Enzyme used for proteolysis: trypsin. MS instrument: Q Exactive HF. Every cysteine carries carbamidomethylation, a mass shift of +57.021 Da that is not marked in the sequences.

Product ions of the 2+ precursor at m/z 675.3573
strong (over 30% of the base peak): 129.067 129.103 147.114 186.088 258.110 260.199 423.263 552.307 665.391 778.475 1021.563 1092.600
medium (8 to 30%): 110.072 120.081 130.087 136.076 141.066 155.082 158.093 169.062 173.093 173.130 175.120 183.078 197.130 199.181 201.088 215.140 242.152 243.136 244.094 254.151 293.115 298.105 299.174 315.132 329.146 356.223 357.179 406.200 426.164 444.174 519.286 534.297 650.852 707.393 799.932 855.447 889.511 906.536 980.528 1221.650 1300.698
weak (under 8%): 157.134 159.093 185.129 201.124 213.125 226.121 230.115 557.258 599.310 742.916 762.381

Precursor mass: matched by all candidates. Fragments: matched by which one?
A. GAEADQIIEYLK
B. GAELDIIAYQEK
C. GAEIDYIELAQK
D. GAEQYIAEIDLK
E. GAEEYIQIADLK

Option A, GAEADQIIEYLK. Matches among the b and y ions: 14 for A, 6 for B, 6 for C, 6 for D and 6 for E.

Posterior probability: 0.99
Marked peaks:
ion	m/z
b2	129.067
y1	147.114
y5	665.391
b3	258.110
y8	1021.563
y4	552.307
y9	1092.600
y3	423.263
y1-H2O	129.103
y6	778.475
y2	260.199
imm Y	136.076
y1-NH3	130.087
internal DQ	244.094
internal AE	201.088
y7	906.536
y7-NH3	889.511
internal IEY	406.200
internal ADQ	315.132
internal DQI	357.179
b5-H2O	426.164
internal AE-CO	173.093
internal IE	243.136
internal AE-H2O	183.078
internal IE-CO	215.140
internal QI	242.152
y4-H2O	534.297
internal IIEY	519.286
b5	444.174
y10	1221.650
b4	329.146
internal EY	293.115
a3	230.115